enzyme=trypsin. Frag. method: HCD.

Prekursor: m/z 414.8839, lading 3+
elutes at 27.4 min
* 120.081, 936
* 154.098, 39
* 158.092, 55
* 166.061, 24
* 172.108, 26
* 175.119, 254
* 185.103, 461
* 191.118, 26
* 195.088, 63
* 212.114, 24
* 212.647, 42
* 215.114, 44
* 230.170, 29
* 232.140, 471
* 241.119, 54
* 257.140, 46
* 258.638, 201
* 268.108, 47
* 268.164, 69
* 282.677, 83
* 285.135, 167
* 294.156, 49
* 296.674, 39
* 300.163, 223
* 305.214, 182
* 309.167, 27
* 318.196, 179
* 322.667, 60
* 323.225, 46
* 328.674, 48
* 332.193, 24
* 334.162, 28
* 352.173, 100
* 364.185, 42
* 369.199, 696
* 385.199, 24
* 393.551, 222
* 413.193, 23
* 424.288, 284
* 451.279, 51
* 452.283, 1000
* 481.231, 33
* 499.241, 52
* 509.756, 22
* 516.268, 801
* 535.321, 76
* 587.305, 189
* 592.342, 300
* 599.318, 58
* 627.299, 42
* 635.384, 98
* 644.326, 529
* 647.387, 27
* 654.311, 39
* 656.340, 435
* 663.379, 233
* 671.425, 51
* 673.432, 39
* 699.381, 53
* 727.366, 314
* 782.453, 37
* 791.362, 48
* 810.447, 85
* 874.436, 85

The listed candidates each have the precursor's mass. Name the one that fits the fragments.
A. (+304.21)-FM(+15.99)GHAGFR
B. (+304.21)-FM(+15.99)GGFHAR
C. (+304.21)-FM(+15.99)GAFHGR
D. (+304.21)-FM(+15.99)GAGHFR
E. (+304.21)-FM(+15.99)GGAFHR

The peptide is (+304.21)-FM(+15.99)GAFHGR (C). How many b and y ions match? 9 for A, 10 for B, 14 for C, 12 for D and 9 for E.

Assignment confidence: confident
Marked peaks: 175.119 = y1, 232.140 = y2, 369.199 = y3, 185.103 = y3^2, 516.268 = y4, 258.638 = y4^2, 587.305 = y5, 294.156 = y5^2, 644.326 = y6, 322.667 = y6^2, 791.362 = y7, 452.283 = b1, 599.318 = b2, 656.340 = b3, 158.092 = y1-NH3, 215.114 = y2-NH3, 352.173 = y3-NH3, 499.241 = y4-NH3, 627.299 = y6-NH3, 727.366 = y7-CH4SO, 535.321 = b2-CH4SO, 592.342 = b3-CH4SO, 663.379 = b4-CH4SO, 810.447 = b5-CH4SO, 424.288 = a1, 393.551 = prec-CH4SO^3, 195.088 = int HG, 257.140 = int FH-CO, 285.135 = int FH, 413.193 = int GAFH, 120.081 = imm(F), 305.214 = cleaved tag